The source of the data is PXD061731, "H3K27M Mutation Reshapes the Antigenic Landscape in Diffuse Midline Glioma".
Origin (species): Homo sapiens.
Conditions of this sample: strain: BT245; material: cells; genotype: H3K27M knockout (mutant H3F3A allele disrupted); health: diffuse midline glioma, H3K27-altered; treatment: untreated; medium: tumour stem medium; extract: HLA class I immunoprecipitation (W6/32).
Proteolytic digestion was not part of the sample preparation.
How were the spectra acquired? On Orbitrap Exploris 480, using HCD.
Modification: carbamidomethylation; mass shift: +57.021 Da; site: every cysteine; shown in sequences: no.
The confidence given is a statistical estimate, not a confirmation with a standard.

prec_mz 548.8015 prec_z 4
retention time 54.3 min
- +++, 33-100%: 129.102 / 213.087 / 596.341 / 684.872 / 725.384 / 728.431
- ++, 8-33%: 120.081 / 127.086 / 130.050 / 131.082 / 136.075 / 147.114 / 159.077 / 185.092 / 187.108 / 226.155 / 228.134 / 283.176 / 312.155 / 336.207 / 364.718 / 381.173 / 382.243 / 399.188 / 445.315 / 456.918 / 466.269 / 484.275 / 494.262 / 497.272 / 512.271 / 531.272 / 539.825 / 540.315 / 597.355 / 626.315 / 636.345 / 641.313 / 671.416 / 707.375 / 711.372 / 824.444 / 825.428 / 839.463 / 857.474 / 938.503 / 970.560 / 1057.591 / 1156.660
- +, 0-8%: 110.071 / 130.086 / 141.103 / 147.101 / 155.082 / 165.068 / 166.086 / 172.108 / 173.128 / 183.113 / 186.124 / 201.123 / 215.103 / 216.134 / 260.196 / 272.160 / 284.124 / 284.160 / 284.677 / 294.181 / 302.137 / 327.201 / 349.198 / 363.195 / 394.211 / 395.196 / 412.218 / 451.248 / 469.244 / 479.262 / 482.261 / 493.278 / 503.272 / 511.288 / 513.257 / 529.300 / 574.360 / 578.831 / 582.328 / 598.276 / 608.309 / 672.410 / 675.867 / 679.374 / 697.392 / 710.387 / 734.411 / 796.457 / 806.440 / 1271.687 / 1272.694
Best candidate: GPKVDVEVPDVSLEGPEGKLK
Estimated confidence: 99%
PTMs: none
Explained intensity: 71%
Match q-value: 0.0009
Measured neutral mass: 2191.177 Da
Stretches of unproven order: G1-P2, G18-K19
Explained peaks: {"147.114": "y1", "260.196": "y2", "445.315": "y4", "574.360": "y5", "671.416": "y6", "336.207": "y6++", "728.431": "y7", "364.718": "y7++", "857.474": "y8", "970.560": "y9", "1057.591": "y10", "529.300": "y10++", "1156.660": "y11", "578.831": "y11++", "1271.687": "y12", "636.345": "y12++", "684.872": "y13++", "456.918": "y13+++", "734.411": "y14++", "155.082": "b2", "283.176": "b3", "382.243": "b4", "497.272": "b5", "596.341": "b6", "725.384": "b7", "363.195": "b7++", "824.444": "b8", "129.102": "y1-H2O", "130.086": "y1-NH3", "327.201": "y6-H2O++", "839.463": "y8-H2O", "675.867": "y13-H2O++", "183.113": "b4-NH3++", "479.262": "b5-H2O", "707.375": "b7-H2O", "806.440": "b8-H2O", "127.086": "a2", "697.392": "a7", "796.457": "a8", "173.128": "int(SL-CO)", "185.092": "int(PD-CO)", "186.124": "int(GK)", "187.108": "int(VS)", "201.123": "int(SL)", "213.087": "int(PD)", "215.103": "int(VD)", "226.155": "int(PK)", "284.124": "int(EGP)", "302.137": "int(DVS)", "312.155": "int(VPD)", "399.188": "int(PDVS)", "412.218": "int(PEGK)", "512.271": "int(PDVSL)", "641.313": "int(PDVSLE)", "1272.694": "y12 isotope"}